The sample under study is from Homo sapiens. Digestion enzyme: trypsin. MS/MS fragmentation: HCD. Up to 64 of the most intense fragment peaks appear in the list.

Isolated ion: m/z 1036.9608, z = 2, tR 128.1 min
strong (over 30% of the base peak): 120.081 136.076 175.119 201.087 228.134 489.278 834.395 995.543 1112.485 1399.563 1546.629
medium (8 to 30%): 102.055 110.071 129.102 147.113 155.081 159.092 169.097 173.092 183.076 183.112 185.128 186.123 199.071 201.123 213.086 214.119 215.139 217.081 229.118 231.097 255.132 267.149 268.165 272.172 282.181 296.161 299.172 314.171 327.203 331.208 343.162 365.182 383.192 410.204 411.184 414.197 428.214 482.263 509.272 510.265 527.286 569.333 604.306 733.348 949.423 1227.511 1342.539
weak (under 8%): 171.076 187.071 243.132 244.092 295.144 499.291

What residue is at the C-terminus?
R, that is, arginine.

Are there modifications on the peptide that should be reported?
Yes, modified as follows: deamidation on N8.

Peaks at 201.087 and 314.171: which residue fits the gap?
The gap comes to 113.084. The residue that fits is leucine or isoleucine (L/I), residue mass 113.084.

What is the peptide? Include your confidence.
EALNVFGN(deam)DYDTEDGTGVR
Posterior probability: 99%
Alternatives: none in contention

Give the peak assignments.
175.119 -> y1, 331.208 -> y3, 489.278 -> y5, 604.306 -> y6, 733.348 -> y7, 834.395 -> y8, 949.423 -> y9, 1112.485 -> y10, 1227.511 -> y11, 1342.539 -> y12, 1399.563 -> y13, 1546.629 -> y14, 201.087 -> b2, 314.171 -> b3, 428.214 -> b4, 527.286 -> b5, 183.076 -> b2-H2O, 296.161 -> b3-H2O, 410.204 -> b4-H2O, 411.184 -> b4-NH3, 509.272 -> b5-H2O, 102.055 -> a1, 173.092 -> a2, 499.291 -> a5, 185.128 -> int AL, 186.123 -> int NV-CO, 199.071 -> int DT-H2O, 213.086 -> int TE-H2O, 214.119 -> int NV, 217.081 -> int DT, 228.134 -> int LN, 231.097 -> int TE, 299.172 -> int ALN, 327.203 -> int LNV, 120.081 -> Imm-F, 136.076 -> Imm-Y

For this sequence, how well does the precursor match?
The calculated m/z is 1036.9558, so the error is +4.8 ppm.